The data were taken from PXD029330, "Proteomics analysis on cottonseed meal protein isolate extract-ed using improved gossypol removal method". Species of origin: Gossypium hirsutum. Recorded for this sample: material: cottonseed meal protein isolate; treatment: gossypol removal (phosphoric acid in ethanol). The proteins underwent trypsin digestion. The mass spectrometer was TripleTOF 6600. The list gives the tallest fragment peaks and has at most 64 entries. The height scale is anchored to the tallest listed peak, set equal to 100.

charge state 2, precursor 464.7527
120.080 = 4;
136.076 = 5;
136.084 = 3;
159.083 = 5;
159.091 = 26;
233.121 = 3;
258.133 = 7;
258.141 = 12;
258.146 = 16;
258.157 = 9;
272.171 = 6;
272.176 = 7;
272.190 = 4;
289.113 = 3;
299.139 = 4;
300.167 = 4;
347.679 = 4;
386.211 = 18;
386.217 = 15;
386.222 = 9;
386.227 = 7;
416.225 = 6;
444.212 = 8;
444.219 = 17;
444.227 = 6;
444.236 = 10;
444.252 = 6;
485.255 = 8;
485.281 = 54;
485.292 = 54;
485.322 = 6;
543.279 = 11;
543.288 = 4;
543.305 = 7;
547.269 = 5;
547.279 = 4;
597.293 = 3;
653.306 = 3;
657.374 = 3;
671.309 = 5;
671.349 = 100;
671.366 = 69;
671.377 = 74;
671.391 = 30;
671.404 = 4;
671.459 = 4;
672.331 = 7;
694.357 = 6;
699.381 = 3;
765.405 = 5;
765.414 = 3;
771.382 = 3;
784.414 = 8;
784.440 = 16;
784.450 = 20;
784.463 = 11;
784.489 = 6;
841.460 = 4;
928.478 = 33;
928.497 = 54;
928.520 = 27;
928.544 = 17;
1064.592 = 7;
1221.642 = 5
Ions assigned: y2+ +PR (272.171), y3+ +N (386.217), y4+ +V (485.281), y5+ +W (671.366), y6+ +L (784.450), b3+ +SGL (258.146), b4+ +W (444.227), b5+ +V (543.288), imm W (159.091)
Assignment: SGLWVNPR (very strong)
Modified residues: none
Calculated mass: 927.4926 Da
Error: -1.9 ppm
Share of listed intensity explained: 24%
Measured neutral mass: 927.491 Da
Order taken from the database: S1-G2, P7-R8